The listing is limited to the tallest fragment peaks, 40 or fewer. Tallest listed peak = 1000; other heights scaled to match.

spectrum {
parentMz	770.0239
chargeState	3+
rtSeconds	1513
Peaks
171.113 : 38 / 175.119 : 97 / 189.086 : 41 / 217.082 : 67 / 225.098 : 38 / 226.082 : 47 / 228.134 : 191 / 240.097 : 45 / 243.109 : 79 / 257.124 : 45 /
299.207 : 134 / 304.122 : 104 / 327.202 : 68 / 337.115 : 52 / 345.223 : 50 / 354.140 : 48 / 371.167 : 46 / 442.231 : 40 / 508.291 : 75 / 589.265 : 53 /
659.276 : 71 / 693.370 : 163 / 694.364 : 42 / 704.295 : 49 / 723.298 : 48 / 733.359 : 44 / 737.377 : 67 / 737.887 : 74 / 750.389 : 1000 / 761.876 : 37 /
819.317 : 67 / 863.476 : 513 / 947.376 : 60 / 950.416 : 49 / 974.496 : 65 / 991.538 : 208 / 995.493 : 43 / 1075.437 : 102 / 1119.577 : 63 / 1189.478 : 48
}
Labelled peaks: 750.389 y7, 863.476 y8, 991.538 y9, 228.134 b3, 693.370 y6, 299.207 a4, 1075.437 b10, 175.119 y1, 243.109 internal QN, 508.291 y4, 327.202 b4, 819.317 b8, 974.496 y9-17, 1119.577 y10, 947.376 b9, 589.265 b6, 345.223 y3, 704.295 b7, 1189.478 b11, 371.167 internal QQN, 257.124 internal QQ, 733.359 y7-17, 442.231 b5, 171.113 internal AV
Candidates, best first:
* VGAVDM(+15.99)DDQQNQQIGGQYGIR - confident, 99%
Modifications: oxidation on M6 | Molecular formula: C94H150N30O36S | Mass error: -2.2 ppm | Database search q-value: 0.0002

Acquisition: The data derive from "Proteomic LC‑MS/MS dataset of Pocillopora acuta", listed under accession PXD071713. Taxon: Pocillopora acuta. Recorded for this sample: material: whole larvae (pool of 10); time: stage 4 settler. The sample was digested using trypsin. Fragmentation: HCD; instrument: Q Exactive HF.